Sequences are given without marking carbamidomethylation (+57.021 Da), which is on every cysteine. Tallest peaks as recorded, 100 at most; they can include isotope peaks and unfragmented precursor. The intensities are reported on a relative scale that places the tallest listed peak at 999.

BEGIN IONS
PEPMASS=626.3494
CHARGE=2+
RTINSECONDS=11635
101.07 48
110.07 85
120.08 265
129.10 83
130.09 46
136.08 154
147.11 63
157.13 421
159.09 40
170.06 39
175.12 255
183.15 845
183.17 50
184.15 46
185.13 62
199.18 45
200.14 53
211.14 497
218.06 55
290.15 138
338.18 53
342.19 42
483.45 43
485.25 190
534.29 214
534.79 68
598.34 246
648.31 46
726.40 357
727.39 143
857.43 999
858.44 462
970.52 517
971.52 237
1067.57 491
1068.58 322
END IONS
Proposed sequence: AIPIMQLFYR
ID confidence: very high
Alternative assignments: nothing close
Modified residues: none
Elemental formula: C60H94N14O13S
Cleavages seen: 8 of 9
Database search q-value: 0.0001
Order not fixed by the main ion series: A1-I2
Peak assignments: 101.07 immonium Q | 120.08 immonium F | 136.08 immonium Y | 157.13 a2 | 175.12 y1 | 183.15 int IP-CO | 184.15 int IP-CO M+1 | 185.13 b2 | 211.14 int IP | 338.18 y2 | 342.19 int PIM | 485.25 y3 | 534.29 y8++ | 534.79 y8++ M+1 | 598.34 y4 | 726.40 y5 | 727.39 y5 M+1 | 857.43 y6 | 858.44 y6 M+1 | 970.52 y7 | 971.52 y7 M+1 | 1067.57 y8 | 1068.58 y8 M+1

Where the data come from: The protease here was trypsin. MS/MS acquired on Q Exactive.